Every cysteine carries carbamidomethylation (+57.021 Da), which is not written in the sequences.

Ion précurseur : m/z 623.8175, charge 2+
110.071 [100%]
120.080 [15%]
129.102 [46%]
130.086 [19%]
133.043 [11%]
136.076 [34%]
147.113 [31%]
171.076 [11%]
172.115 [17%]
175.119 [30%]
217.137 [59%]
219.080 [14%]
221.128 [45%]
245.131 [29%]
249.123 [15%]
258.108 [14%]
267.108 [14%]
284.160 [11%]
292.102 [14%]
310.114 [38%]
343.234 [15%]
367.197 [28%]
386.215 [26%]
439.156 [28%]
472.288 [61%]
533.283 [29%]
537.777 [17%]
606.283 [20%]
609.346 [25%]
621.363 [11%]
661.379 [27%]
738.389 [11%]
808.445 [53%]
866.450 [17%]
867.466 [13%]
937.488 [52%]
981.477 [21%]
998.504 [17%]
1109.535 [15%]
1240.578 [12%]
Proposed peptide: TFMALNHGLDK
Reliability: probable, 90%
Chemical formula: C55H87N15O16S | Monoisotopic mass: 1245.6176 Da | Precursor error: +2.3 ppm | Intensity explained: 30% | Backbone bonds with an ion: 3 of 10 | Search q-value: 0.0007 | From protein: Stromal interaction molecule 1 (Stim1, P70302) | Protein's organism: Mus musculus | Order not shown by the fragments: T1-F2, A4-D10
Matched peaks: imm H 110.071, imm F 120.080, y1-H2O 129.102, y1-NH3 130.086, y1 147.113, a2 221.128, b2 249.123, y8 867.466, y9-NH3 981.477, y9 998.504
Another precursor seems to contribute: MLVQCMQDQEHPSIR, charge 3, m/z 624.62; its peaks: y1 175.119, b2 245.131, y4 472.288, y5 609.346, y6 738.389, y7 866.450, y9 1109.535, y10 1240.578

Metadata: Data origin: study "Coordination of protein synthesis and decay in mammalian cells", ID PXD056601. This one is from Mus musculus. The proteins underwent trypsin digestion. Note that the data were acquired on Orbitrap Exploris 480 with HCD fragmentation.